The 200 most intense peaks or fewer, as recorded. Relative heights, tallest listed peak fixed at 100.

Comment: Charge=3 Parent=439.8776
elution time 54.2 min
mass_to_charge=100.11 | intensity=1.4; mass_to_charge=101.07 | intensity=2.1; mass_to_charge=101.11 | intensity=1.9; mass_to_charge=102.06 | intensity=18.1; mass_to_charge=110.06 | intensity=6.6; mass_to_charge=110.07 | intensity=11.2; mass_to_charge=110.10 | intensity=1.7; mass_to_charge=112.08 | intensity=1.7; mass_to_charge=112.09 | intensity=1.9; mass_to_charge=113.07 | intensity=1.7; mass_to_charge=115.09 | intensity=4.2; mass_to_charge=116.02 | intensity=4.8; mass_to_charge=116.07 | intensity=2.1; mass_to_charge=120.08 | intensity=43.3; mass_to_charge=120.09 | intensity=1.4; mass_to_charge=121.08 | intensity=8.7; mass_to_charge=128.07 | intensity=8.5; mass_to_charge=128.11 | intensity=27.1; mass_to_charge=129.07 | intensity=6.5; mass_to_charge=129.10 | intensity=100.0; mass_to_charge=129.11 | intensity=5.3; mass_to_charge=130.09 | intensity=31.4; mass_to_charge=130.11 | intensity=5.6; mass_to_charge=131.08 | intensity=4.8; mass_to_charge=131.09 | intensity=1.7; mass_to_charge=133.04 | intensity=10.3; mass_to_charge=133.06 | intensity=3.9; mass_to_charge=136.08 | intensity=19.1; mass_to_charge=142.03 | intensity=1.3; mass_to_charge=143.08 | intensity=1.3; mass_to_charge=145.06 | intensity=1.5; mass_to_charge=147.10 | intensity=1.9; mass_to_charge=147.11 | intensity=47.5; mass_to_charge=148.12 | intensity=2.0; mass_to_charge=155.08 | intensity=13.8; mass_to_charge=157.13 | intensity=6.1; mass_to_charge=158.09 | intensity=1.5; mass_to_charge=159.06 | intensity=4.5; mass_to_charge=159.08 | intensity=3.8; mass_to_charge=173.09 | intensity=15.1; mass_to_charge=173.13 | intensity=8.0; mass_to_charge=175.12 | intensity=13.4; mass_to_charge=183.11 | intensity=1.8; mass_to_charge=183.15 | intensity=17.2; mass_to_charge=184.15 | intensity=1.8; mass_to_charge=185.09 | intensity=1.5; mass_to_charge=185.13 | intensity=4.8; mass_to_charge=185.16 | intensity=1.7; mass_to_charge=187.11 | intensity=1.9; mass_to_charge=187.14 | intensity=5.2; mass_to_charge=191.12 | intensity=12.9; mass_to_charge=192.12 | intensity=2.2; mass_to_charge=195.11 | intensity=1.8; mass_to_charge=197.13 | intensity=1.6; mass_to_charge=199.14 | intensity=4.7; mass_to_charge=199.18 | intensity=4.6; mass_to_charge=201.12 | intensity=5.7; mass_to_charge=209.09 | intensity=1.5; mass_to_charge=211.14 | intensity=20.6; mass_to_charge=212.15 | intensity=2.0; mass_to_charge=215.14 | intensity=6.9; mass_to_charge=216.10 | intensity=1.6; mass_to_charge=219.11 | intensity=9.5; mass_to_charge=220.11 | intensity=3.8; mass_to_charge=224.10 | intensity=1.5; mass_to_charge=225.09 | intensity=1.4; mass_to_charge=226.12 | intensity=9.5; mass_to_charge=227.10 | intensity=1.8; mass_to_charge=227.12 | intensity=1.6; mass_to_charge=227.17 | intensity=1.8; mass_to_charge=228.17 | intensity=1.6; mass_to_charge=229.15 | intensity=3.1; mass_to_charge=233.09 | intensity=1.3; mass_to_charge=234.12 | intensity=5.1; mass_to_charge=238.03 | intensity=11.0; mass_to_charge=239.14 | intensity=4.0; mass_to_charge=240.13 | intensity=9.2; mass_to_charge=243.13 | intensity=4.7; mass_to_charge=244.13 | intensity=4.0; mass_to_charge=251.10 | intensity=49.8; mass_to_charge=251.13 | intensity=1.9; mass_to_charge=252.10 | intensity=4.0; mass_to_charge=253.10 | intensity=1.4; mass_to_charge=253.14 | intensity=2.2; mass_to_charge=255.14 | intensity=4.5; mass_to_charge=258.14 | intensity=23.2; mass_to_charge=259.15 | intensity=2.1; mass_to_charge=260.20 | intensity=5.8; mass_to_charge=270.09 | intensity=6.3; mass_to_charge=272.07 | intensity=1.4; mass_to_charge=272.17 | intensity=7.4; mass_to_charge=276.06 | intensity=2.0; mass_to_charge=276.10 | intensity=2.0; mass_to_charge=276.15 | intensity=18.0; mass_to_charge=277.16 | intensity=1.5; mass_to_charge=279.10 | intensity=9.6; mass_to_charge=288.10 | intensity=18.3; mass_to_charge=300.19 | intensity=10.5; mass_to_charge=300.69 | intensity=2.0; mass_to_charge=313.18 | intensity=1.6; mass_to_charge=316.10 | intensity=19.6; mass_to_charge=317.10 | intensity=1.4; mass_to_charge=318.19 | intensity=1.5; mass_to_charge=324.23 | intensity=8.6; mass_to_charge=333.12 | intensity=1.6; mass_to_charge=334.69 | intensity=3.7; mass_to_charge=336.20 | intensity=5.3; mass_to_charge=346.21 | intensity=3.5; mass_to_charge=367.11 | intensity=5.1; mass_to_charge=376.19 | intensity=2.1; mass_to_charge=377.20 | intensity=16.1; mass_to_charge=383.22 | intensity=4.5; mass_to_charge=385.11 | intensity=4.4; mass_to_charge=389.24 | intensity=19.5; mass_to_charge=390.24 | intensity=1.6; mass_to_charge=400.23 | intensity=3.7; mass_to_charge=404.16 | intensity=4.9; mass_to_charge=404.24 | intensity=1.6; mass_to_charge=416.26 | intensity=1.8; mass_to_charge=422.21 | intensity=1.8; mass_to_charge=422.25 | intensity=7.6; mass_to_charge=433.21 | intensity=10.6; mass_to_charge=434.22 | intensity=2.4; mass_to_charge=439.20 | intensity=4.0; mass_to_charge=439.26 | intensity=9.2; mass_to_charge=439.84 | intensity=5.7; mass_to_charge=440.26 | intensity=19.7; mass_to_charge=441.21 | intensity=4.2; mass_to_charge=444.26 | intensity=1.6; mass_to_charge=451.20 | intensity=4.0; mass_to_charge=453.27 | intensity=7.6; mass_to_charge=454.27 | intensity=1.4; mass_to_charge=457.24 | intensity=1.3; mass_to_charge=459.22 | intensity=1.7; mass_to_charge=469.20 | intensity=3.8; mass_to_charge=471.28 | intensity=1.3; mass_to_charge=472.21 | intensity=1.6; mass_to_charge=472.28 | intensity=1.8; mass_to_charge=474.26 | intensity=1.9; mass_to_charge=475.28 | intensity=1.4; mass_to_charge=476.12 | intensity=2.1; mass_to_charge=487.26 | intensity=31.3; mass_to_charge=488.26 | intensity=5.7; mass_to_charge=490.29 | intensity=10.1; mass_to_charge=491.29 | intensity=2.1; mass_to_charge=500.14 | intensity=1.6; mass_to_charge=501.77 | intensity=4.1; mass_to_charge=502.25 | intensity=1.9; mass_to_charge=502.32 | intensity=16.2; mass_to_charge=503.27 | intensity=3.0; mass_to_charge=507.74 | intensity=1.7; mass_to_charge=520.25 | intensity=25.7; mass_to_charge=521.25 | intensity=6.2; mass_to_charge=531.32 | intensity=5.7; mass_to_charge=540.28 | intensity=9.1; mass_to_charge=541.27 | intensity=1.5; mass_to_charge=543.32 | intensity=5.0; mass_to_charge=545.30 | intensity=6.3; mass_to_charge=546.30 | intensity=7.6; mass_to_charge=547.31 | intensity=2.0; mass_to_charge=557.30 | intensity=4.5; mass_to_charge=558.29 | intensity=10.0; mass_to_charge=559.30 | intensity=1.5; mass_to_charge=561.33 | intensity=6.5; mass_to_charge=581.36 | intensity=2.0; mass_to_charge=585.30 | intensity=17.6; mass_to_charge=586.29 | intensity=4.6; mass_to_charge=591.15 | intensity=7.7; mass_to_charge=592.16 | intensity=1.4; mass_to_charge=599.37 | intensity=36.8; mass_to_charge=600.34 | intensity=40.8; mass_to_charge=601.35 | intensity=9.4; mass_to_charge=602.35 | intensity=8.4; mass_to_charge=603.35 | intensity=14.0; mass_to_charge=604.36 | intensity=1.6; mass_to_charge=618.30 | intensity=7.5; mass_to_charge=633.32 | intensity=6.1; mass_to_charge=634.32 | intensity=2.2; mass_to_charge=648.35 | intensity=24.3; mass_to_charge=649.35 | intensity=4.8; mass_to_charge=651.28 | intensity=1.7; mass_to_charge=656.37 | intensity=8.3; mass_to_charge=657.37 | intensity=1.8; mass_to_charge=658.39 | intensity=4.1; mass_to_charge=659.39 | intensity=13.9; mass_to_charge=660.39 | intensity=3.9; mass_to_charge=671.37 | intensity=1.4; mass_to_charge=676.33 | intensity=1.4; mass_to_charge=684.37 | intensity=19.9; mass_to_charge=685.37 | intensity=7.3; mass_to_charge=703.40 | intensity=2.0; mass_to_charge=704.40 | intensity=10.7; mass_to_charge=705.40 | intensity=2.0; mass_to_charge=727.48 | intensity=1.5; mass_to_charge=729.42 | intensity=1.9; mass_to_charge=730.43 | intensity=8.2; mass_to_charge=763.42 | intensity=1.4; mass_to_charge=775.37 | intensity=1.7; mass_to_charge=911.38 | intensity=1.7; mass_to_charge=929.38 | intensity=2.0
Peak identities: 147.11 y_1 +K, 276.15 y_2 +E, 389.24 y_3 +L, 502.32 y_4 +L, 599.37 y_5 +P, 300.19 y_5^2+, 501.77 y_8^2+ +C[+57.0215]DK, 316.10 b_2 +[+26.0157]-EC[+57.0215], 476.12 b_3 +C[+57.0215], 591.15 b_4 +D, 929.38 b_7 +KPL, 129.10 y_1-H2O, 130.09 y_1-NH3, 258.14 y_2-H2O, 581.36 y_5-H2O, 911.38 b_7-H2O, 128.07 a_1, 288.10 a_2, 324.23 internal PLL, 404.16 internal C[+57.0215]DK, 453.27 internal PLLE, 101.11 K immonium, 102.06 E immonium, 133.04 C(cam) immonium, 130.11 y_1-H2O iso1, 131.09 y_1-NH3 iso1, 148.12 y_1 iso1, 259.15 y_2-H2O iso1, 277.16 y_2 iso1, 300.69 y_5^2+ iso1, 317.10 b_2 iso1, 390.24 y_3 iso1, 454.27 internal PLLE iso1, 592.16 b_4 iso1
Leading candidate: [+26.0157]-EC[+57.0215]C[+57.0215]DKPLLEK 90%
PTMs: an acetaldehyde adduct on the N-terminus, carbamidomethylation on C2 and carbamidomethylation on C3; Matched intensity: 30%; Bond coverage: 8 of 9; Protein: Albumin (ALB, P02769); Protein positions: 300-309; Organism: Bos taurus

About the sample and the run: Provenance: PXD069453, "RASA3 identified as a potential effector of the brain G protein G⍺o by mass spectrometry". The sample derives from Mus musculus. Sample conditions: material: whole brain lysate immunoprecipitate; treatment: control IgG IP; extract: gel plug in-gel tryptic digest. The digesting enzyme was trypsin. Note that the instrument was Q Exactive Plus.